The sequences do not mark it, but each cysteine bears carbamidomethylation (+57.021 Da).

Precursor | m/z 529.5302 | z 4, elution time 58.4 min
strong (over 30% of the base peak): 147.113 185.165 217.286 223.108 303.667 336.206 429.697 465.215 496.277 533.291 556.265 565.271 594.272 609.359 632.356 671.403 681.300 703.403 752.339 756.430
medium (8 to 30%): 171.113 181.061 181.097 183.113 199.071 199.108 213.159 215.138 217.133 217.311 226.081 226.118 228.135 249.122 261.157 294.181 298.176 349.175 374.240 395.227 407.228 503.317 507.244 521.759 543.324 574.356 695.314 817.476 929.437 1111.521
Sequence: TANRHDYALSPFAPTVLNK (firm)
Elemental formula: C95H147N27O28 | Calculated mass: 2114.0909 Da | Intensity explained: 33% | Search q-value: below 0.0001 | Protein: Phosphopentomutase (deoB, Q8DTU0) | Protein positions: 218-236 | Protein's organism: Streptococcus mutans
Ion assignments: [(147.113, "y1"), (261.157, "y2"), (298.176, "internal LSP"), (336.206, "y6++"), (374.240, "y3"), (429.697, "b7++"), (465.215, "b8++"), (521.759, "b9++"), (556.265, "b10-H2O++"), (565.271, "b10++"), (574.356, "y5"), (671.403, "y6"), (695.314, "b6"), (929.437, "b8"), (1111.521, "b10-H2O")]

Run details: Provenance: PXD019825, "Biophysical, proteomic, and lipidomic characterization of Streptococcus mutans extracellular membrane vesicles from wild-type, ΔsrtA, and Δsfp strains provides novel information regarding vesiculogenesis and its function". Biological source: Streptococcus mutans serotype C. Sample conditions: material: cytoplasmic membrane; medium: Terleckyj defined medium; genotype: wild type. Proteolysis was carried out with trypsin. The instrument used was Q Exactive HF.